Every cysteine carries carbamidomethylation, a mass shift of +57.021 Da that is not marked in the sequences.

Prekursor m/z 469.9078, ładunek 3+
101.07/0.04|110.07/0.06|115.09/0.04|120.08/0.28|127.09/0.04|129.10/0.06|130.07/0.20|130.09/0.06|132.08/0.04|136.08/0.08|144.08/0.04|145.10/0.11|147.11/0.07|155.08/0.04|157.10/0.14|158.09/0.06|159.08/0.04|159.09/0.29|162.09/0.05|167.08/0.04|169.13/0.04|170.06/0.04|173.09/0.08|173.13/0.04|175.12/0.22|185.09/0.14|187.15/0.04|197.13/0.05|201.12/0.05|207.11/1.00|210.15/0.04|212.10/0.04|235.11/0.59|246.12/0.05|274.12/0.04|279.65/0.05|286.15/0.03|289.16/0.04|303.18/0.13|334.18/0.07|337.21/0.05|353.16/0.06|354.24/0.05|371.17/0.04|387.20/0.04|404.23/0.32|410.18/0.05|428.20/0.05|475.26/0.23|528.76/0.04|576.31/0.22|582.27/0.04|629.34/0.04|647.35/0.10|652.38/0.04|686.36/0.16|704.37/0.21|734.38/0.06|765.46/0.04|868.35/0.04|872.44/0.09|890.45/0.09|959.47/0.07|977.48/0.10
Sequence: SFVPSWGATATGAR, probability 99%
Intensity explained: 77%; Bond coverage: 11 of 13; From protein: Formimidoyltransferase-cyclodeaminase (FTCD, O95954); Protein's organism: Homo sapiens; Order not fixed by the main ion series: S1-F2, G12-A13
Fragment assignments:
120.08	imm F
145.10	int AT-CO
155.08	int AT-H2O
157.10	int PS-CO
158.09	y_1-NH3+
159.08	int TG
159.09	imm W
167.08	int PS-H2O
169.13	int VP-CO
173.09	int AT
175.12	y_1+
185.09	int PS
197.13	int VP
207.11	a_2+
235.11	b_2+
246.12	int SW-CO
274.12	int SW
279.65	y_6-H2O++
286.15	y_3-NH3+
303.18	y_3+
334.18	b_3+
371.17	int PSW
387.20	y_4-NH3+
404.23	y_4+
475.26	y_5+
528.76	y_11-H2O++
576.31	y_6+
629.34	y_7-H2O+
647.35	y_7+
686.36	y_8-H2O+
704.37	y_8+
872.44	y_9-H2O+
890.45	y_9+
959.47	y_10-H2O+
977.48	y_10+

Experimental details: Origin (species): Homo sapiens. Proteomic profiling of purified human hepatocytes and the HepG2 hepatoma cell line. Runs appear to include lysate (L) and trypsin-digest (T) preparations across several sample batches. Fragmentation | HCD.